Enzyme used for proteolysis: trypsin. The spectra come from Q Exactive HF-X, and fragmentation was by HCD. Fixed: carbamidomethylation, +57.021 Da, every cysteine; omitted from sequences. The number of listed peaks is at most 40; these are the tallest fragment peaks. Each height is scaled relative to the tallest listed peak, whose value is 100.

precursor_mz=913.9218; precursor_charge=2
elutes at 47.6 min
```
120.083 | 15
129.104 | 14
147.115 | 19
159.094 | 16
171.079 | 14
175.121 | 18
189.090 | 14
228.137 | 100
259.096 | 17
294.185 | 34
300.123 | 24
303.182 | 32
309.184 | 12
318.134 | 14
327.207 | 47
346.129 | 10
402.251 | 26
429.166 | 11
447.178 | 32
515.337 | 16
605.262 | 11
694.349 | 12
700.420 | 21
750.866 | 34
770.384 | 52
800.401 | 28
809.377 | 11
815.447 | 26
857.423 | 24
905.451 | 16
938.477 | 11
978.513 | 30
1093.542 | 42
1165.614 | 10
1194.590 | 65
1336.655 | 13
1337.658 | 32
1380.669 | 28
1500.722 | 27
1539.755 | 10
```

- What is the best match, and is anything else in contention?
  * TSEEWTDYDNALVQR [0.99]

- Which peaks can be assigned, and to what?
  [(159.094, "W immonium"), (171.079, "b2-H2O"), (175.121, "y1"), (189.090, "b2"), (259.096, "int EE"), (300.123, "b3-H2O"), (303.182, "y2"), (318.134, "b3"), (346.129, "int SEE"), (402.251, "y3"), (429.166, "b4-H2O"), (447.178, "b4"), (515.337, "y4"), (700.420, "y6"), (815.447, "y7"), (978.513, "y8"), (1093.542, "y9"), (1194.590, "y10"), (1380.669, "y11")]
Likely interfering peptide: INVYGDNLKDAAEEFK [z=2] - y1 147.115, b2 228.137, y2 294.185, b3 327.207, y6 694.349, y7 809.377, y12 1336.655